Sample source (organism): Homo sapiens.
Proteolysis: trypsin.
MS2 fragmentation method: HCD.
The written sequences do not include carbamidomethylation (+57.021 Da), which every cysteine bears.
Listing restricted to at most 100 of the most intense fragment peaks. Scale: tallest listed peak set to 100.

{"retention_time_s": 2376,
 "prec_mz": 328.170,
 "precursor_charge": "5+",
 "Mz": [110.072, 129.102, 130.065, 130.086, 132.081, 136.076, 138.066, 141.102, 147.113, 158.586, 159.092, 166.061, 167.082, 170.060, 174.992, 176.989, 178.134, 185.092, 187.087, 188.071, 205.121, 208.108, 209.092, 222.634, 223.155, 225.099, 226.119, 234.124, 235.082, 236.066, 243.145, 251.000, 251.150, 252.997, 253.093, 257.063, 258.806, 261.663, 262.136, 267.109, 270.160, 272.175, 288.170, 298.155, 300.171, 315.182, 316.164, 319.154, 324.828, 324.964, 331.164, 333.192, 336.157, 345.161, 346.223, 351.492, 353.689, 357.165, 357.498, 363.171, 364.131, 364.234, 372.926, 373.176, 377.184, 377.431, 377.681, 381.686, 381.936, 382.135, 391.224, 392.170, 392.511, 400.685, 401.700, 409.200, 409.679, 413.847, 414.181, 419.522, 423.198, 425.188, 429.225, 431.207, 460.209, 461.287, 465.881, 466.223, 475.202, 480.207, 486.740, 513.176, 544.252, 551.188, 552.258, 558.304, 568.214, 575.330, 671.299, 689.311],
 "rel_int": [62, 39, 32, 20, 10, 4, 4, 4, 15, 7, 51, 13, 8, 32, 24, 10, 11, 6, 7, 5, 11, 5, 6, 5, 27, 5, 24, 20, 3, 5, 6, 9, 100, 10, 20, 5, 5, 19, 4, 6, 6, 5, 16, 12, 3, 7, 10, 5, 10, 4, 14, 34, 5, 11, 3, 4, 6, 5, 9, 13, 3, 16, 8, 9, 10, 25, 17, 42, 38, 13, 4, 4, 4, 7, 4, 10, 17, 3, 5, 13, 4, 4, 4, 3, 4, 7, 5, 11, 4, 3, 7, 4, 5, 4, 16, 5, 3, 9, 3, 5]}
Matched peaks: imm(H) at 110.072, y1-H2O at 129.102, y1-NH3 at 130.086, y1 at 147.113, y2-NH3++ at 158.586, imm(W) at 159.092, y3-NH3++ at 222.634, a2 at 223.155, b2 at 251.150, y4++ at 288.170, y2-H2O at 315.182, y2-NH3 at 316.164, y7+++ at 324.828, y2 at 333.192, b3-H2O at 346.223, y5++ at 353.689, y8+++ at 363.171, b3 at 364.234, int. DHE at 382.135, b6++ at 401.700, int. NKW at 429.225, y3 at 461.287, b7++ at 466.223, y7++ at 486.740, int. DHEM at 513.176, y8++ at 544.252, int. HLWD at 552.258, y4-NH3 at 558.304, int. WDHE at 568.214, y4 at 575.330
What it could be: {"LHLWDHEMNKWK": "90%"}
Calculated mass: 1635.7980 Da | Intensity explained: 44% | Backbone bonds with an ion: 10 of 11